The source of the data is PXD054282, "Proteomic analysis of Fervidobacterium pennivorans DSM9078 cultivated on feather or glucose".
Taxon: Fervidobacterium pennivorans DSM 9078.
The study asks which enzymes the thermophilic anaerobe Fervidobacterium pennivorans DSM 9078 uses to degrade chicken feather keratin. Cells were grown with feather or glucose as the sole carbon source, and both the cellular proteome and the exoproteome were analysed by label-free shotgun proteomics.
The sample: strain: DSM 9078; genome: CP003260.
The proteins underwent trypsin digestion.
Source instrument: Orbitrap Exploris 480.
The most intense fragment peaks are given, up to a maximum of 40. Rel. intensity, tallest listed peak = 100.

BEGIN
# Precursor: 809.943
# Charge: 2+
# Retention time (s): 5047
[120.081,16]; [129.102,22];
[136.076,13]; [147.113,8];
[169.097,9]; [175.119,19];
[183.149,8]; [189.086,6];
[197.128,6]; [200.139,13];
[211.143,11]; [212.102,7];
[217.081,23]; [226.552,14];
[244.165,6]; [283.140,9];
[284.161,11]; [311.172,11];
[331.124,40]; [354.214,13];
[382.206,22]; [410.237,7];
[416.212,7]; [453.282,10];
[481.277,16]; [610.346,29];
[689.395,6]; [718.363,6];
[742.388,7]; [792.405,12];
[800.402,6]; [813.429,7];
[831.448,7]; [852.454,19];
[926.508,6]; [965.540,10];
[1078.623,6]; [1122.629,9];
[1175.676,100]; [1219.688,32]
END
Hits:
- SENIPLIYTVNSLR | 50%
- SENLPLIYTVNSLR | 50%
The I/L forms fit the peaks equally well.
Fragment ions (first sequence): 136.08 = imm Y, 175.12 = y_1, 183.15 = internal IP-CO, 189.09 = a_2, 211.14 = internal IP, 217.08 = b_2, 331.12 = b_3, 689.40 = y_6, 852.45 = y_7, 965.54 = y_8, 1078.62 = y_9, 1175.68 = y_10